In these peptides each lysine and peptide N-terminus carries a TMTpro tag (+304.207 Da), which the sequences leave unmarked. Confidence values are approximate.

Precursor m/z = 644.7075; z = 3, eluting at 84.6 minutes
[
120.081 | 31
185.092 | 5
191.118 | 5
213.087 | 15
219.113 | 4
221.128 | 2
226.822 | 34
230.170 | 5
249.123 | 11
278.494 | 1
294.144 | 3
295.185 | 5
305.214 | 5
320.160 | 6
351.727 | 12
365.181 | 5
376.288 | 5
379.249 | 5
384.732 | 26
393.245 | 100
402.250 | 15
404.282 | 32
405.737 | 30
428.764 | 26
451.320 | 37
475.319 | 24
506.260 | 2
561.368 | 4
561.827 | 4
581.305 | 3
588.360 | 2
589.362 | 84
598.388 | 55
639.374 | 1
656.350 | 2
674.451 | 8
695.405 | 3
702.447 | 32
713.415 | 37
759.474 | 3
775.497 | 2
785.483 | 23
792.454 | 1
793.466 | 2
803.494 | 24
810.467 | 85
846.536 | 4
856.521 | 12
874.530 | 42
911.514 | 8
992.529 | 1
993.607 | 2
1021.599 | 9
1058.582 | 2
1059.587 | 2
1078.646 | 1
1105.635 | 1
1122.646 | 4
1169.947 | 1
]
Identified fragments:
ion	m/z
Imm-F	120.081
int. PD-CO	185.092
int. AF-CO	191.118
int. PD	213.087
int. AF	219.113
int. FT-CO	221.128
int. FT	249.123
cleaved tag	305.214
int. TAF	320.160
a1	376.288
b1	404.282
y4++	405.737
y1	451.320
b2	475.319
a3	561.368
b3	589.362
y2	598.388
a4	674.451
y3-H2O	695.405
b4	702.447
y3	713.415
a5	775.497
b5-H2O	785.483
y4-H2O	792.454
b5	803.494
y4	810.467
a6	846.536
b6-H2O	856.521
b6	874.530
y5	911.514
a7	993.607
b7	1021.599
y6	1058.582
y6 isotope	1059.587
b8	1122.646
Best match: VANLTAFTPDFK
Certainty: 99%
Mods: only the fixed ones | Chemical formula: C78[13C]14H144N16[15N]4O24 | Error: -0.3 ppm | Explained intensity: 72% | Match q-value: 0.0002 | Measured neutral mass: 1931.101 Da | Order taken from the database: none

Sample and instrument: Proteins were subjected to digestion with trypsin. MS used: Orbitrap Fusion Lumos.